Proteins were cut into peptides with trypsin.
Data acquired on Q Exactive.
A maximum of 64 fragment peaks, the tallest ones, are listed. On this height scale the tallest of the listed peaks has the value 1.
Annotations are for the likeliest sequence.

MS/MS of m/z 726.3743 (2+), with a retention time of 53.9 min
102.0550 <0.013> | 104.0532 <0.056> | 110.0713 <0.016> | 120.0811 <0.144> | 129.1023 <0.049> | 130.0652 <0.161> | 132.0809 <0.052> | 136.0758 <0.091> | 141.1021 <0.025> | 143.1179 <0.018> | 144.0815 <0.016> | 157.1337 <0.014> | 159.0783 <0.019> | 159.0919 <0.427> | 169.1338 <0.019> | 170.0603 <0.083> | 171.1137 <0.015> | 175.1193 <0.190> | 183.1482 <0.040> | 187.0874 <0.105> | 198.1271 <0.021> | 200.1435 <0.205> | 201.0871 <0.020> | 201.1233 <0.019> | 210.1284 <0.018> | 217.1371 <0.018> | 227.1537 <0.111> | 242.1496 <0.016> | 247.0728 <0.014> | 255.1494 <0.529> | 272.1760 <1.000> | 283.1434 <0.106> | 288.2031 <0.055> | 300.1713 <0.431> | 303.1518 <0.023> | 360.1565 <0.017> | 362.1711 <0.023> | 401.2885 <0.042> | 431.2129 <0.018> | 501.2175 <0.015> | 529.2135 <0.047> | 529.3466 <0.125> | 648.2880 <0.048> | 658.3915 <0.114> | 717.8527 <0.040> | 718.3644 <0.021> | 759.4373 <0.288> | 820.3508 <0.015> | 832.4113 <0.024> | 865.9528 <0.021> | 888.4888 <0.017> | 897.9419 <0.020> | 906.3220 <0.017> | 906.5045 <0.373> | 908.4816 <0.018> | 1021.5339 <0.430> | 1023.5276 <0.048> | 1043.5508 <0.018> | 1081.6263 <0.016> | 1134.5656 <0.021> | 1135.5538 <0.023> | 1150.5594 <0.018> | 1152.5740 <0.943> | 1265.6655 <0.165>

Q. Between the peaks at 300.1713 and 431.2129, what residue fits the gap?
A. The two peaks differ by 131.0416; this matches methionine (M), residue mass 131.0405.

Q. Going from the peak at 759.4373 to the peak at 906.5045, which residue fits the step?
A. Measured gap 147.0672 versus residue mass 147.0684: a match to phenylalanine (F).

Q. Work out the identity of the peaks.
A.
y1 +R: 175.1193
y2 +I: 288.2031
y3 +L: 401.2885
y4 +Q: 529.3466
y5 +E: 658.3915
y6 +T: 759.4373
y7 +F: 906.5045
y8 +D: 1021.5339
y9 +M: 1152.5740
y10 +L: 1265.6655
b2 +WL: 300.1713
b3 +M: 431.2129
y7-H2O: 888.4888
y9-H2O: 1134.5656
y9-NH3: 1135.5538
a2: 272.1760
precursor-NH3(2+): 717.8527
int(QL): 242.1496
int(MD): 247.0728
int(LMD): 360.1565
imm. E: 102.0550
imm. M: 104.0532
imm. F: 120.0811
imm. W: 159.0919

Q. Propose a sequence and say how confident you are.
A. {"WLMDFTEQLIR": "very strong, 99%"}